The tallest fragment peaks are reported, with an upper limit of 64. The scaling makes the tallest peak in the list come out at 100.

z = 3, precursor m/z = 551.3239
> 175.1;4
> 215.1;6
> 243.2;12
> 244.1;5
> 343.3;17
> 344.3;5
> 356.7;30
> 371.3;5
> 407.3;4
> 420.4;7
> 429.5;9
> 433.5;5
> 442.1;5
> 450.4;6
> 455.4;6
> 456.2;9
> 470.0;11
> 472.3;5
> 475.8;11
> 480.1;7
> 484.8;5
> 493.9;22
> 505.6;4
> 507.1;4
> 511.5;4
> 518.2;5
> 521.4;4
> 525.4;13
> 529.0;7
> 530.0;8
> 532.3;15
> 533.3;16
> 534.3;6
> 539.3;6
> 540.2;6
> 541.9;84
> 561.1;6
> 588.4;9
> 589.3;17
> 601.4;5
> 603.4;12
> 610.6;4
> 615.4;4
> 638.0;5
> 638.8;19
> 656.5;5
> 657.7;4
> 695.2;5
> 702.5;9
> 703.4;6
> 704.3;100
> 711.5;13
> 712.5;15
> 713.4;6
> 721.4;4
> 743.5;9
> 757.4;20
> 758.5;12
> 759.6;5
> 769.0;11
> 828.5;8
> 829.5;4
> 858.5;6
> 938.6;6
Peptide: LNLRPDQIVAVSAQK
Probability: 99%
PTMs: none; Calculated mass: 1650.9417 Da; Mass error: +4.9 ppm; Matched intensity: 27%; Cleavages seen: 7 of 14; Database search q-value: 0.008
Fragment matches: 433.5 y4; 532.3 y5 +V; 603.4 y6 +A; 702.5 y7 +V; 472.3 y9++ +QI; 530.0 y10++ +D; 656.5 y12++ +RP; 525.4 b9++; 561.1 b10++ +A; 610.6 b11++ +V; 475.8 b8++ or y13+++; 704.3 y13-H2O++ or y13-NH3++

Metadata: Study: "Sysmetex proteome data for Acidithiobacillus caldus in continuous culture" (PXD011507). Source species: Acidithiobacillus caldus. Sample conditions: strain: DSM 8584; genome: GCF_000175575.2; setting: axenic continuous culture, 38 °C; medium: Mackintosh basal salt medium with 5 mM potassium tetrathionate, pH 2.0. Digestion: trypsin. MS2 spectra: CID, acquired on LTQ Orbitrap Elite. Fragment tolerance: 0.5 m/z.